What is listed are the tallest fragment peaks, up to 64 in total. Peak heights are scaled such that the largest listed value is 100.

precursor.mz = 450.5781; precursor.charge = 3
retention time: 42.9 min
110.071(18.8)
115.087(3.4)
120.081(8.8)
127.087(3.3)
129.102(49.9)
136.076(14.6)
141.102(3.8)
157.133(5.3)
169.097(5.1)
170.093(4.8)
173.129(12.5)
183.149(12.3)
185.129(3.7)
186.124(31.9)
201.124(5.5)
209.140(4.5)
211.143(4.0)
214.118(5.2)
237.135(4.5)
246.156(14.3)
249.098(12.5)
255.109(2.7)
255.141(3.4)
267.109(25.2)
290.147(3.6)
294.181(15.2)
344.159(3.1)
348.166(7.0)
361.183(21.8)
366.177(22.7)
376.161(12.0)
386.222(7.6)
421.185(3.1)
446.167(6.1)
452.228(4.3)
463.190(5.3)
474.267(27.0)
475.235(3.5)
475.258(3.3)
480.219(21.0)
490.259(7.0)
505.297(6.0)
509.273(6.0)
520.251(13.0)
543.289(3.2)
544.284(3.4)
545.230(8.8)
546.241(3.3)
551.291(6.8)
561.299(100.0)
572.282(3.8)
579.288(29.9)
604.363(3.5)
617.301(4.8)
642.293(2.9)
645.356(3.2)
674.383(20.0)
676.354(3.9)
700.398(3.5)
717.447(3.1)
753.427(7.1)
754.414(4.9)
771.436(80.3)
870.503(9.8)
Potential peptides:
- NVEHVPLSLDRA [99%]
Mods: none; Calculated mass: 1348.7099 Da; Explained intensity: 70%; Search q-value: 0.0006; Order not shown by the fragments: N1-V2, E3-H4, R11-A12
Identified fragments: imm(H) 110.071, int. LS-CO 173.129, int. PL-CO 183.149, a2 186.124, int. LS 201.124, int. HV-CO 209.140, int. PL 211.143, b2 214.118, int. HV 237.135, y2 246.156, int. EH-H2O 249.098, int. EH 267.109, b5 2+ 290.147, y3-NH3 344.159, int. VEH-H2O 348.166, y3 361.183, int. VEH 366.177, y7 2+ 386.222, a4 452.228, b4-NH3 463.190, y4 474.267, b4 480.219, y5-H2O 543.289, a5 551.291, y5 561.299, b5 579.288, y6 674.383, y7-H2O 753.427, y7-NH3 754.414, y7 771.436, y8 870.503

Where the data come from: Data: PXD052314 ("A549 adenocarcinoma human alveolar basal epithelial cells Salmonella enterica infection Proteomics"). Species in the dataset: Escherichia coli and Homo sapiens. A549 cells infected with Salmonella enterica; MAPP proteasome-peptide isolation, proteasome pull-down and whole-cell extract; trypsin digestion for shotgun; label-free LC-MS/MS on Orbitrap Exploris 480. Conditions of this sample: strain: A549; material: cells. Protease treatment was omitted before the peptides were measured. Instrument: Orbitrap Exploris 480, HCD.